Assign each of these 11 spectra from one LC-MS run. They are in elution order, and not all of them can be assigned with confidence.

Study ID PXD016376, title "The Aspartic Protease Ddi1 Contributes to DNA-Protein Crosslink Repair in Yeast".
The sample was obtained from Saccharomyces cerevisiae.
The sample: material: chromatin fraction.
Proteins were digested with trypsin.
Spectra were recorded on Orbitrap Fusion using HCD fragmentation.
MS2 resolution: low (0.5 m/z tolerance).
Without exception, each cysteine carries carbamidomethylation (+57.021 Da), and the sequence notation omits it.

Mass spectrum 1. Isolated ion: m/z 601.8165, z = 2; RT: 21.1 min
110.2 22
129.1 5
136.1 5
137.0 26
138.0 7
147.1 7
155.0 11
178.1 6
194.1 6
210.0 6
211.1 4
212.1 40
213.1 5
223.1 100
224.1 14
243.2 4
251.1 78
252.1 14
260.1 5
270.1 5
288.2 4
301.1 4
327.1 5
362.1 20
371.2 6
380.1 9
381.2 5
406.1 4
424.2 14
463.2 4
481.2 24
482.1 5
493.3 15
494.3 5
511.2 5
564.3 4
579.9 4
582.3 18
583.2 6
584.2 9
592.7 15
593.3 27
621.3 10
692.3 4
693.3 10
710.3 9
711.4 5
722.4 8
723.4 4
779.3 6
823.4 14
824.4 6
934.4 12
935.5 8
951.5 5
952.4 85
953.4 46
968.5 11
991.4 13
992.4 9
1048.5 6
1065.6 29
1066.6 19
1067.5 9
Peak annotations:
155.0 → y_1
212.1 → y_2
327.1 → y_3
424.2 → y_4
481.2 → y_5
582.3 → y_6
710.3 → y_7
823.4 → y_8
952.4 → y_9
1065.6 → y_10
251.1 → b_2
380.1 → b_3
493.3 → b_4
621.3 → b_5
722.4 → b_6
779.3 → b_7
991.4 → b_9
137.0 → y_1-H2O
194.1 → y_2-H2O
406.1 → y_4-H2O
463.2 → y_5-H2O
564.3 → y_6-H2O
692.3 → y_7-H2O
693.3 → y_7-NH3
934.4 → y_9-H2O
362.1 → b_3-H2O
223.1 → a_2
592.7 → p-H2O^2
482.1 → y_5 13C
494.3 → b_4 13C
583.2 → y_6 13C
711.4 → y_7 13C
723.4 → b_6 13C
824.4 → y_8 13C
953.4 → y_9 13C
992.4 → b_9 13C
1066.6 → y_10 13C
Peptide call: HIELQTGPDGK(+8)
Estimated confidence: 99%
Alternative assignments: -
Calculated monoisotopic mass: 1201.6182 Da
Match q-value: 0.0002
Neutral mass: 1201.618 Da

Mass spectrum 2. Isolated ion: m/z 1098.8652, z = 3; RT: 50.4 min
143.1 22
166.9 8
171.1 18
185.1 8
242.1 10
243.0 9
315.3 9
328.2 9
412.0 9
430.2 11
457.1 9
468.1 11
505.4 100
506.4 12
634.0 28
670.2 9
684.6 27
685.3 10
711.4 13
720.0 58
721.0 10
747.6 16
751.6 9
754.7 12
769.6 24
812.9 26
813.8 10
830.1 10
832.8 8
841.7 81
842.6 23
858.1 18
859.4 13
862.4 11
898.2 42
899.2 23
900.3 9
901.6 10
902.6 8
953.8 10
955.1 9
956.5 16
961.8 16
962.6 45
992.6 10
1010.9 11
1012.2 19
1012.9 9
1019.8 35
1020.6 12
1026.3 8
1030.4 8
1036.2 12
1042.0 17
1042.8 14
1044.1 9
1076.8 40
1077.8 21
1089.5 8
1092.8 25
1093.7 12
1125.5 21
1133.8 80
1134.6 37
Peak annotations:
505.4 → y_10^2
634.0 → y_13^2
684.6 → y_14^2
720.0 → y_15^2
769.6 → y_16^2
898.2 → y_19^2
1019.8 → y_21^2
1076.8 → y_22^2
1133.8 → y_23^2
1042.0 → y_32^3
171.1 → b_2
242.1 → b_3
992.6 → y_10-NH3
711.4 → b_8-H2O
143.1 → a_2
812.9 → y_17^2 or y_25^3
841.7 → y_18^2 or y_8
1092.8 → p-H2O^3
Peptide call: GLAGGEDEEGLNNDQIGSVATSGIPARPAGGMPR as its M+1 isotope
Estimated confidence: 95%
Alternative assignments: -
Calculated monoisotopic mass: 3292.5742 Da
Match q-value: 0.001
Neutral mass: 3293.574 Da (M+1 peak)

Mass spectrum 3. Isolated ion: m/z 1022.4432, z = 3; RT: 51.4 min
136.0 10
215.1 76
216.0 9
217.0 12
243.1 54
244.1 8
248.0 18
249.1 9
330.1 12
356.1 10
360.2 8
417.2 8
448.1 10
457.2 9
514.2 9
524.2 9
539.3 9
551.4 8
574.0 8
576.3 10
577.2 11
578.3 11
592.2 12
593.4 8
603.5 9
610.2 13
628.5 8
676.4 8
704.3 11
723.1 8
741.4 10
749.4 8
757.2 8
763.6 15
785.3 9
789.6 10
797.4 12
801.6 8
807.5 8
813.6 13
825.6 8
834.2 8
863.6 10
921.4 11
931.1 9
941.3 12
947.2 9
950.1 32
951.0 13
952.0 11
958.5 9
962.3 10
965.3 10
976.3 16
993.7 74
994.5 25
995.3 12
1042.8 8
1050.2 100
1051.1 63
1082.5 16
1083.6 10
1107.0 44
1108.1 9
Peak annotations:
248.0 → y_2
448.1 → y_4
577.2 → y_5
813.6 → y_14^2
921.4 → y_16^2
950.1 → y_17^2
993.7 → y_18^2
1050.2 → y_19^2
243.1 → b_2
330.1 → b_3
574.0 → b_5
965.3 → b_8
360.2 → y_3-NH3
834.2 → b_7-H2O
215.1 → a_2
136.0 → Imm-Y
Peptide call: IESEDDYILSGESVMDRDSESEEAETK as its M+2 isotope
Estimated confidence: 90%
Alternative assignments: -
Calculated monoisotopic mass: 3062.3034 Da
Neutral mass: 3064.308 Da (M+2 peak)

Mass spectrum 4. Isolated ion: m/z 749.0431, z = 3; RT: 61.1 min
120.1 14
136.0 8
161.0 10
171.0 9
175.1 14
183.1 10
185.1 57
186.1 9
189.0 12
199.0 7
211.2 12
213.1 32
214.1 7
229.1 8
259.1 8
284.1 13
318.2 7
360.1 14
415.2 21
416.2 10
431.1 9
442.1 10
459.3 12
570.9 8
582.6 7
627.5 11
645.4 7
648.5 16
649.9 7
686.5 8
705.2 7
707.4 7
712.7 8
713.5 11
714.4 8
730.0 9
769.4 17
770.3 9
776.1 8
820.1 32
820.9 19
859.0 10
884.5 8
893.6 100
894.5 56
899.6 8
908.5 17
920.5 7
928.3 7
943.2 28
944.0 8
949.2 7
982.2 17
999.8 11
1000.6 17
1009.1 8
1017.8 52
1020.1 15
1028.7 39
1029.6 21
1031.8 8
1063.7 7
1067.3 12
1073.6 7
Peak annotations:
175.1 → y_1
582.6 → y_9^2
648.5 → y_10^2
769.4 → y_12^2
820.1 → y_13^2
893.6 → y_14^2
943.2 → y_15^2
999.8 → y_16^2
1028.7 → y_17^2
189.0 → b_2
360.1 → b_4
459.3 → b_5
707.4 → b_7
884.5 → y_14-H2O^2
171.0 → b_2-H2O
442.1 → b_5-NH3
161.0 → a_2
120.1 → Imm-F
136.0 → Imm-Y
Peptide call: TSGNVFTLEMLPSRFPYER as its M+1 isotope
Estimated confidence: 99%
Alternative assignments: -
Calculated monoisotopic mass: 2243.1045 Da
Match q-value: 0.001
Neutral mass: 2244.107 Da (M+1 peak)

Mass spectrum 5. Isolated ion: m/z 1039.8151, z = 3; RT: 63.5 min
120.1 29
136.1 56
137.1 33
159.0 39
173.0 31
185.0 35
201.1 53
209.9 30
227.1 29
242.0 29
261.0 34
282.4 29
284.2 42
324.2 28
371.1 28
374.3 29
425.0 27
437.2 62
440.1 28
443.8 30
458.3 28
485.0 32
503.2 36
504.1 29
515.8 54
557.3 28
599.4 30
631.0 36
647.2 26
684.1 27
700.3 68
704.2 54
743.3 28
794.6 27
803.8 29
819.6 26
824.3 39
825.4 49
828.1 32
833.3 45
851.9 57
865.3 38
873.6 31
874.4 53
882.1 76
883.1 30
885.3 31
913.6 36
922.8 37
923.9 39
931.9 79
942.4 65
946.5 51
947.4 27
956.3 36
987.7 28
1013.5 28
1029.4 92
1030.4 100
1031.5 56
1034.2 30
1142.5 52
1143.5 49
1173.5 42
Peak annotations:
425.0 → y_3
371.1 → y_6^2
885.3 → y_8
942.4 → y_9
1029.4 → y_10
1142.5 → y_11
1030.4 → b_9
631.0 → b_11^2
824.3 → b_14^2
882.1 → b_15^2
931.9 → b_16^2
987.7 → b_17^2
819.6 → y_15-H2O^2
1013.5 → b_9-NH3
828.1 → y_7 or y_15^2
120.1 → Imm-F
159.0 → Imm-W
1031.5 → b_9 13C
Peptide call: INRPAFSDETESNWDVILSGGSNDSMFK as its M+1 isotope
Estimated confidence: 90%
Alternative assignments: -
Calculated monoisotopic mass: 3115.4193 Da
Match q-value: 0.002
Neutral mass: 3116.423 Da (M+1 peak)

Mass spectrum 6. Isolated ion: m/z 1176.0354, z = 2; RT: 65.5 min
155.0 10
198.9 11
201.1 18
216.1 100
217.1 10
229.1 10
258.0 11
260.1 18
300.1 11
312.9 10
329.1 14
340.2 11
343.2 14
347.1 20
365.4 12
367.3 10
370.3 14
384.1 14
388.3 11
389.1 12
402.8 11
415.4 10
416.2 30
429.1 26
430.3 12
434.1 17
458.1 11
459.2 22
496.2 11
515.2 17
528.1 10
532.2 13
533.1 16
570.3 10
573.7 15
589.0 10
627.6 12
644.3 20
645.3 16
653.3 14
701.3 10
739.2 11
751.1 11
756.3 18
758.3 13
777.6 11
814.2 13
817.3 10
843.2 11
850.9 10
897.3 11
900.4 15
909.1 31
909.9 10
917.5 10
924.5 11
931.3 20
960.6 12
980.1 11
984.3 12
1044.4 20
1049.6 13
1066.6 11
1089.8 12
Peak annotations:
260.1 → y_2
388.3 → y_3
459.2 → y_4
701.3 → y_6
931.3 → y_8
1044.4 → y_9
909.1 → y_16^2
216.1 → b_2
347.1 → b_3
434.1 → b_4
533.1 → b_5
198.9 → b_2-NH3
329.1 → b_3-H2O
416.2 → b_4-H2O
515.2 → b_5-H2O
758.3 → b_7-NH3
Peptide call: SQMSVELDDDADLDDELAQLK as its M+1 isotope
Estimated confidence: 99%
Alternative assignments: -
Calculated monoisotopic mass: 2349.0530 Da
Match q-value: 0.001
Neutral mass: 2350.056 Da (M+1 peak)

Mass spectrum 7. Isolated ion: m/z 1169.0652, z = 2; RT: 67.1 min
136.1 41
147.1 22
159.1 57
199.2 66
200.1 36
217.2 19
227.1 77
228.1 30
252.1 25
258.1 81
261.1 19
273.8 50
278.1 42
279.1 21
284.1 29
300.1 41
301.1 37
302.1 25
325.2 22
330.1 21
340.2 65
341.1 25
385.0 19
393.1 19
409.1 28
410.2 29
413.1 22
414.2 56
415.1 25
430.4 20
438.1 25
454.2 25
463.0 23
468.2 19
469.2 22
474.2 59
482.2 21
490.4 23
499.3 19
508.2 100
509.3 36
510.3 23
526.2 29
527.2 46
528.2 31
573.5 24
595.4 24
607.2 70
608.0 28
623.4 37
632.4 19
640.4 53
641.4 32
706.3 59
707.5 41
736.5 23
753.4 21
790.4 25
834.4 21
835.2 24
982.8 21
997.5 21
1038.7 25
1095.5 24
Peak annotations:
147.1 → y_1
278.1 → y_2
393.1 → y_3
508.2 → y_4
607.2 → y_5
706.3 → y_6
834.4 → y_7
997.5 → y_8
227.1 → b_2
340.2 → b_3
526.2 → b_4
640.4 → b_5
753.4 → b_6
261.1 → y_2-NH3
623.4 → b_5-NH3
736.5 → b_6-NH3
199.2 → a_2
136.1 → Imm-Y
159.1 → Imm-W
509.3 → y_4 13C
Peptide call: LILWNINNDNEYQVVDDMK as its M+1 isotope
Estimated confidence: 98%
Alternative assignments: -
Calculated monoisotopic mass: 2335.1154 Da
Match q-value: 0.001
Neutral mass: 2336.116 Da (M+1 peak)

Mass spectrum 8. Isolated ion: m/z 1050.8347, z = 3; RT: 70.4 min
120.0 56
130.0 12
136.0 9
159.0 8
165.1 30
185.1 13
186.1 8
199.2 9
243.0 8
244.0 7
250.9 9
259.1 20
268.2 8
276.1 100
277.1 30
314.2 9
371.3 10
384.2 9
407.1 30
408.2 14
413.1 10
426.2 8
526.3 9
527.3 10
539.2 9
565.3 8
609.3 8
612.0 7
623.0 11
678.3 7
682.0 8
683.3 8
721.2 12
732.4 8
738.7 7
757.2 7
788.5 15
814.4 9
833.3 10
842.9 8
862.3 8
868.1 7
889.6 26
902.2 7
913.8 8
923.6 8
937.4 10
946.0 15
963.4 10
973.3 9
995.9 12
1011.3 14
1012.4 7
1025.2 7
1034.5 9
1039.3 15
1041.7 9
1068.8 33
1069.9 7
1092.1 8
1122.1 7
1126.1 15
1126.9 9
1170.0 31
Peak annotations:
682.0 → y_11^2
732.4 → y_12^2
889.6 → y_15^2
946.0 → y_16^2
1068.8 → y_18^2
1126.1 → y_19^2
1170.0 → y_20^2
407.1 → b_3
683.3 → b_5
963.4 → b_16-H2O^2
259.1 → b_2-NH3 or y_2-NH3
276.1 → y_2 or b_2
526.3 → y_13^3 or a_4
120.0 → Imm-F
136.0 → Imm-Y
Peptide call: FQMFEESDNMLNSLTRPYQIANFPTR as its M+1 isotope
Estimated confidence: 80%
Alternative assignments: FQMFEESDNMLNSLTRPYQIANFTPR as its M+1 isotope [5%]; anything else [15%]
Neutral mass: 3149.482 Da (M+1 peak)

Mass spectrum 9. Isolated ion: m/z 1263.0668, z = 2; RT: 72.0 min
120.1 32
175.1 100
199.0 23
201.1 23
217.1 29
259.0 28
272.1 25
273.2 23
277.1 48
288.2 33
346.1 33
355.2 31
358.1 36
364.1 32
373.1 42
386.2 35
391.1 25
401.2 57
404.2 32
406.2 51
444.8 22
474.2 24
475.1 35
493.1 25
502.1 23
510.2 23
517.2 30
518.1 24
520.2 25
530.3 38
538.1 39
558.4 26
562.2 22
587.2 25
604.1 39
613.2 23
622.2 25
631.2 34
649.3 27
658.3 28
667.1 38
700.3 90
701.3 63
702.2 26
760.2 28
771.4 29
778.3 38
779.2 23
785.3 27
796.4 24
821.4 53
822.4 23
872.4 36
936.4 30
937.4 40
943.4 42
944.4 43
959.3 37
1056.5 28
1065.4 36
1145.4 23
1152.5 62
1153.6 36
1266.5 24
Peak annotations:
175.1 → y_1
288.2 → y_2
401.2 → y_3
530.3 → y_4
658.3 → y_5
821.4 → y_6
936.4 → y_7
1065.4 → y_8
1152.5 → y_9
1266.5 → y_10
391.1 → b_4
538.1 → b_5
667.1 → b_6
796.4 → b_7
959.3 → b_8
1145.4 → b_9
373.1 → b_4-H2O
520.2 → b_5-H2O
649.3 → b_6-H2O
778.3 → b_7-H2O
510.2 → a_5
120.1 → Imm-F
779.2 → b_7-H2O 13C
822.4 → y_6 13C
1153.6 → y_9 13C
Peptide call: SSSEFEEYWLNSEDYQELLR as its M+1 isotope
Estimated confidence: 99%
Alternative assignments: -
Calculated monoisotopic mass: 2523.1078 Da
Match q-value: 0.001
Neutral mass: 2524.119 Da (M+1 peak)

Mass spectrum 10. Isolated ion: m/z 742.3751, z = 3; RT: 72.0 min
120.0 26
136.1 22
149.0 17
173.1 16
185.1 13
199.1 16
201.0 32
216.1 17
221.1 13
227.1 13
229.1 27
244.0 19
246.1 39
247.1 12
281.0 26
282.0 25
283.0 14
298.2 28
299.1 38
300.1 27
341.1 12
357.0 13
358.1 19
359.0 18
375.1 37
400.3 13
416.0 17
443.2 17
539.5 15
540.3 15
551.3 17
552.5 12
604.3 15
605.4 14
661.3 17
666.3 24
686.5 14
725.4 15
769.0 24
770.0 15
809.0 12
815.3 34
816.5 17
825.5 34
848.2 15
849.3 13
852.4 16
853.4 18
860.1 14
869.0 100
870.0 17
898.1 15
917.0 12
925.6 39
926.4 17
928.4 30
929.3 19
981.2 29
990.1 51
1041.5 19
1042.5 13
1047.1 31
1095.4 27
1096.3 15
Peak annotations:
551.3 → y_4
666.3 → y_5
852.4 → y_6
1095.4 → y_8
661.3 → y_10^2
725.4 → y_11^2
769.0 → y_12^2
825.5 → y_13^2
869.0 → y_14^2
925.6 → y_15^2
990.1 → y_16^2
1047.1 → y_17^2
246.1 → b_2
375.1 → b_3
229.1 → b_2-NH3
357.0 → b_3-H2O
358.1 → b_3-NH3
120.0 → Imm-F
1096.3 → y_8 13C
Peptide call: MNELSLSQLLNEWDTFRK as its M+1 isotope
Estimated confidence: 99%
Alternative assignments: -
Calculated monoisotopic mass: 2223.0994 Da
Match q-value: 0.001
Neutral mass: 2224.103 Da (M+1 peak)

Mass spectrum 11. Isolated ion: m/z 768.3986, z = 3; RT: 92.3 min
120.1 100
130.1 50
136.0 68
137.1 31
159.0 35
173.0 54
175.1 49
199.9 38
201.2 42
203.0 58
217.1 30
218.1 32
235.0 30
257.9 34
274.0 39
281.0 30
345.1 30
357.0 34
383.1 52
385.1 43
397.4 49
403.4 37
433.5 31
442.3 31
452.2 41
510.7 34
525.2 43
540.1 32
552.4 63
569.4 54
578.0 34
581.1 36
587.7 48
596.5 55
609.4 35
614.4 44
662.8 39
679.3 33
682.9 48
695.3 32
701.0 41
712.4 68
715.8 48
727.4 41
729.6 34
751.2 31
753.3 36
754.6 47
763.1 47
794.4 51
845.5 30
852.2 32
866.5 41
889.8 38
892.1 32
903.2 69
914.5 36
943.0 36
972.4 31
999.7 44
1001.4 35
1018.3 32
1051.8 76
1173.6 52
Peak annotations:
383.1 → y_3
866.5 → y_7
1173.6 → y_10
587.7 → y_10^2
203.0 → b_2
274.0 → b_3
1001.4 → b_9
614.4 → b_11^2
662.8 → b_12^2
175.1 → a_2
120.1 → Imm-F
159.0 → Imm-W
Peptide call: MAAFMALQHEPPLPIWSLDK(+8)
Estimated confidence: 98%
Alternative assignments: -
Calculated monoisotopic mass: 2302.1734 Da
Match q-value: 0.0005
Neutral mass: 2302.174 Da